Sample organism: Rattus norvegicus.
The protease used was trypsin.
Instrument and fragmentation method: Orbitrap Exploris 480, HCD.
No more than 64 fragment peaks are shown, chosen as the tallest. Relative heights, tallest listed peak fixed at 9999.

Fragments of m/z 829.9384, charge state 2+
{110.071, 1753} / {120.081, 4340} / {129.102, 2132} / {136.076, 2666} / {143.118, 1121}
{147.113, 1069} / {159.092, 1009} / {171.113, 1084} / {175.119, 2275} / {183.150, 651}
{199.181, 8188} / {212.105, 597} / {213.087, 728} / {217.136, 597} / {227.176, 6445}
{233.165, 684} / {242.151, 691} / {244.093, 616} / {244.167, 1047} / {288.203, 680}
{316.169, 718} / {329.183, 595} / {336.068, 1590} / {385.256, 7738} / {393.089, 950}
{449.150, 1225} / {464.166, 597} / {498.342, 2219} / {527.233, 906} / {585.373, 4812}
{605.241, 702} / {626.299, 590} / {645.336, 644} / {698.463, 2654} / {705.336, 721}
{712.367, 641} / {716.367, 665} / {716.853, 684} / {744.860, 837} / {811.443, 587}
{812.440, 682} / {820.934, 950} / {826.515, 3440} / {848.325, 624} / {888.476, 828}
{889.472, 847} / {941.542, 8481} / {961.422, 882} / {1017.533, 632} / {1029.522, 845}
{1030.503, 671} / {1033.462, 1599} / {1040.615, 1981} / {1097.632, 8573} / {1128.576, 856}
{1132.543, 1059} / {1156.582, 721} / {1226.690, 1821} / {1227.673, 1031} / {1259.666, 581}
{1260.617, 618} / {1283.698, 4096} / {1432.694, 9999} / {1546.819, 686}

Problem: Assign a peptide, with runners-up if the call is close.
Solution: ILC[Methylthio]GEGVDQLSLPLR [0.99]

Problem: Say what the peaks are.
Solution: 1432.69 is y13; 1097.63 is y10; 941.54 is y8; 199.18 is a2; 385.26 is y3; 227.18 is b2; 585.37 is y5; 1283.70 is y12; 826.52 is y7; 698.46 is y6; 175.12 is y1; 498.34 is y4; 1040.62 is y9; 336.07 is internal C[Methylthio]GE; 449.15 is internal LC[Methylthio]GE; 820.93 is precursor-H2O^2; 393.09 is internal C[Methylthio]GEG; 961.42 is b9; 242.15 is internal QL; 716.85 is y13^2; 288.20 is y2; 244.09 is internal DQ; 329.18 is internal QLS

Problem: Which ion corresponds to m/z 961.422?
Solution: Identity of m/z 961.422: b9 - the first 9 residues (ILCGEGVDQ), charge 1+.

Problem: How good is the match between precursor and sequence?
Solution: Against the calculated m/z of 829.9339, the error is +5.5 ppm.

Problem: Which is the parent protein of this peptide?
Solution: 2-aminomuconic semialdehyde dehydrogenase (Aldh8a1, D3ZXY4), residues 352 to 366.

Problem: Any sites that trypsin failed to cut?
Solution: No.